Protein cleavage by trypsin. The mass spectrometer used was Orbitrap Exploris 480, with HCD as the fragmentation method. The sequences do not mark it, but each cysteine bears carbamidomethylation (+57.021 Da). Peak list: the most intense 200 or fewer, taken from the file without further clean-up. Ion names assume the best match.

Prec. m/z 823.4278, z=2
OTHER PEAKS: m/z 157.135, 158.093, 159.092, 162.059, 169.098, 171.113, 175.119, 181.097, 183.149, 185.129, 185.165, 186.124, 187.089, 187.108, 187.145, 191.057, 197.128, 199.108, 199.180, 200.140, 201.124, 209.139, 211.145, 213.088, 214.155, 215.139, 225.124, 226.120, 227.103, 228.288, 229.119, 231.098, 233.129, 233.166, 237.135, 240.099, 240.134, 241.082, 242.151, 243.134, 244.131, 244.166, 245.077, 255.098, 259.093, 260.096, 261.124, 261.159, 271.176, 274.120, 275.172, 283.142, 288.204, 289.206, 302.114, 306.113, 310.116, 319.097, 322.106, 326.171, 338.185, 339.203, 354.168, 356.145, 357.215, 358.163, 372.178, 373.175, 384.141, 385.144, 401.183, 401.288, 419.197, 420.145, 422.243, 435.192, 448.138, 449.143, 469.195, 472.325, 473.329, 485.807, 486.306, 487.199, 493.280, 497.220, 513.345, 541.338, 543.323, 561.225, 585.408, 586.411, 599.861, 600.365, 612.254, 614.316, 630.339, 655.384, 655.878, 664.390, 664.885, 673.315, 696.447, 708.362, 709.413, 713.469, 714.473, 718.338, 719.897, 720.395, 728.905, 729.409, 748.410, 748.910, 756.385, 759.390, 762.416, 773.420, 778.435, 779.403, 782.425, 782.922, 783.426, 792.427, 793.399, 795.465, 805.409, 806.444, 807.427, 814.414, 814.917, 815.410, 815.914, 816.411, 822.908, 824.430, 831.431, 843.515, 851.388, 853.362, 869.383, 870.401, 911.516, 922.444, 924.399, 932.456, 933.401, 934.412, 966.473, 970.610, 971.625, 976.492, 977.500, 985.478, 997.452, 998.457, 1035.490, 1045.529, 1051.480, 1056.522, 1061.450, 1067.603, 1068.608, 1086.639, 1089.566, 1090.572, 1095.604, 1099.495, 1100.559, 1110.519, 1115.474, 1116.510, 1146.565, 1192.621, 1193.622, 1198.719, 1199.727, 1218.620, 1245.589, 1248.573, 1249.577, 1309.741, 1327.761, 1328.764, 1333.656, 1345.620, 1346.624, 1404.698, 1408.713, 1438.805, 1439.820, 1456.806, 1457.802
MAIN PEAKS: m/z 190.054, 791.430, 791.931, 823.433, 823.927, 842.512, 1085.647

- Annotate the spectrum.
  [(175.119, "y1"), (288.204, "y2"), (401.288, "y3"), (472.325, "y4"), (585.408, "y5"), (713.469, "y6"), (842.512, "y7"), (970.610, "y8"), (485.807, "y8^2"), (543.323, "y9^2"), (1198.719, "y10"), (599.861, "y10^2"), (1327.761, "y11"), (664.390, "y11^2"), (1456.806, "y12"), (728.905, "y12^2"), (190.054, "b1"), (319.097, "b2"), (448.138, "b3"), (561.225, "b4"), (1061.450, "b8"), (158.093, "y1-NH3"), (271.176, "y2-NH3"), (696.447, "y6-NH3"), (1068.608, "y9-NH3"), (1309.741, "y11-H2O"), (655.384, "y11-H2O^2"), (1438.805, "y12-H2O"), (719.897, "y12-H2O^2"), (255.098, "b2-CH4SO"), (384.141, "b3-CH4SO"), (612.254, "b5-CH4SO"), (997.452, "b8-CH4SO"), (162.059, "a1"), (420.145, "a3"), (791.430, "precursor-CH4SO^2"), (823.433, "precursor^2"), (157.135, "internal IA-CO"), (185.129, "internal IA"), (201.124, "internal LD-CO"), (214.155, "internal QI-CO"), (215.139, "internal EL-CO"), (225.124, "internal EL-H2O"), (229.119, "internal LD"), (231.098, "internal EE-CO"), (241.082, "internal EE-H2O"), (242.151, "internal QI"), (243.134, "internal EL"), (244.131, "internal DK"), (259.093, "internal EE"), (354.168, "internal EEL-H2O"), (357.215, "internal LDK"), (358.163, "internal ELD"), (372.178, "internal EEL"), (373.175, "internal DKE"), (191.057, "b1 isotope"), (260.096, "internal EE isotope"), (289.206, "y2 isotope"), (385.144, "b3-CH4SO isotope"), (449.143, "b3 isotope"), (473.329, "y4 isotope"), (486.306, "y8^2 isotope"), (586.411, "y5 isotope"), (600.365, "y10^2 isotope"), (714.473, "y6 isotope"), (720.395, "y12-H2O^2 isotope"), (729.409, "y12^2 isotope"), (791.931, "precursor-CH4SO^2 isotope"), (792.427, "precursor-CH4SO^2 2nd isotope"), (823.927, "precursor^2 isotope"), (824.430, "precursor^2 2nd isotope"), (843.515, "y7 isotope"), (998.457, "b8-CH4SO isotope"), (1199.727, "y10 isotope"), (1328.764, "y11 isotope"), (1439.820, "y12-H2O isotope"), (1457.802, "y12 isotope")]

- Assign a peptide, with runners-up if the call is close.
  #1 [+42.0106]-M[+15.9949]EELDKEQIAILR, probability 0.99
Another precursor seems to contribute: DWPYYYEHAFGAK, charge 2, m/z 823.86; its peaks: y3 275.172, b2 302.114, y4 422.243, y5 493.280, y6 630.339, y8 922.444, y10 1248.573, y11 1345.620